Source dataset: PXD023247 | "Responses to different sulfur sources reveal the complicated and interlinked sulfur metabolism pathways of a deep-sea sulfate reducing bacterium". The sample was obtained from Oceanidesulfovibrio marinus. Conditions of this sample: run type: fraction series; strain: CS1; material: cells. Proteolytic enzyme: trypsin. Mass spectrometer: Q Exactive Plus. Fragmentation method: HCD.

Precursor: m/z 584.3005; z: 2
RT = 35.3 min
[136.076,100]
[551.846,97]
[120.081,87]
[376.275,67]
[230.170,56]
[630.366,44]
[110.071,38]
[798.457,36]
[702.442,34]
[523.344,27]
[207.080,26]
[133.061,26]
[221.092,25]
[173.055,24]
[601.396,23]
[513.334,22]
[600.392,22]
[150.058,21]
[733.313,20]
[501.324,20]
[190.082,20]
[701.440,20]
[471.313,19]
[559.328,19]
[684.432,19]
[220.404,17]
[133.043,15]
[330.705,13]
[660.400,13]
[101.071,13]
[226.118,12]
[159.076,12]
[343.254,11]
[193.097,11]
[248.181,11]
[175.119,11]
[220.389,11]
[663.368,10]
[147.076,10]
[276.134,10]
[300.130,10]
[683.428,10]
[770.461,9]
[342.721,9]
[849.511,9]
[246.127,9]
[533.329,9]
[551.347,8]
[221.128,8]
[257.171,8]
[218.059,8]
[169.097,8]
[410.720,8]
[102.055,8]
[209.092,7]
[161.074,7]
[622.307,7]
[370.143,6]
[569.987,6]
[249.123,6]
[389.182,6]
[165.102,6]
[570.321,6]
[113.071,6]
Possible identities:
#1 (tmt)-ISEAPAYGM (low)
#2 (tmt)-LSEAPAYGM (low)
Measured neutral mass: 1166.586 Da
Fragment assignments for the first candidate: 102.055 [imm(E)]; 136.076 [imm(Y)]; 150.058 [y1]; 207.080 [y2]; 230.170 [intact tag]; 343.254 [b1]; 370.143 [y3]; 389.182 [internal PAYG]; 559.328 [b3]; 630.366 [b4]; 770.461 [a6]; 798.457 [b6]